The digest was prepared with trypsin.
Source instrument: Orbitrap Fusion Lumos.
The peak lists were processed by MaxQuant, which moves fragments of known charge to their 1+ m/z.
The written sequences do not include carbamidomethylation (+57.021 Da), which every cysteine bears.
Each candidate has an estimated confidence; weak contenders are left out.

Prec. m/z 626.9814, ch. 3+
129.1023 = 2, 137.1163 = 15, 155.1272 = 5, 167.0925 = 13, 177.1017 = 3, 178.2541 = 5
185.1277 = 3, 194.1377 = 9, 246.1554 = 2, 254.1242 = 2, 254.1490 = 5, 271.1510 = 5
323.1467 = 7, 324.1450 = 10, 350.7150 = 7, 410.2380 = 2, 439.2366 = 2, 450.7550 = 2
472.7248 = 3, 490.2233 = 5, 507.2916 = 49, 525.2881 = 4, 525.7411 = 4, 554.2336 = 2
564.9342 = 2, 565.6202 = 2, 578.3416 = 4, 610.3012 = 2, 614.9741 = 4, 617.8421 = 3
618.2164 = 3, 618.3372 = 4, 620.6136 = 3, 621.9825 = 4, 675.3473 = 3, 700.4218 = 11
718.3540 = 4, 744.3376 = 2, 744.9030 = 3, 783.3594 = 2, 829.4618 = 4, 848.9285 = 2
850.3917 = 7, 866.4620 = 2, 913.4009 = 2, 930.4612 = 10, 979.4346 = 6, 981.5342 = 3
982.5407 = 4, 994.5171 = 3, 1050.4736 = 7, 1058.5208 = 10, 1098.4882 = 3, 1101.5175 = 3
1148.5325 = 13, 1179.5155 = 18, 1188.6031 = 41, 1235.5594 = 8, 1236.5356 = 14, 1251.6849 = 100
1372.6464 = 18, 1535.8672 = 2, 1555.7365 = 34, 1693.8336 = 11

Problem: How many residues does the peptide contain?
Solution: It has 17 residues.

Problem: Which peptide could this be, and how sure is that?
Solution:
1. SPGTR(+10.01)PEDEAEGK(+8.01)PPQR(+10.01) - high

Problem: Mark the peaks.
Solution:
m/z 185.1277: y1
m/z 254.1490: y4^2
m/z 350.7150: y6^2
m/z 410.2380: y3
m/z 450.7550: y8^2
m/z 490.2233: b9^2
m/z 507.2916: y4
m/z 525.7411: b10^2
m/z 565.6202: y15^3
m/z 700.4218: y6
m/z 829.4618: y7
m/z 850.3917: b8
m/z 979.4346: b9
m/z 1050.4736: b10
m/z 1179.5155: b11
m/z 1236.5356: b12
m/z 1372.6464: b13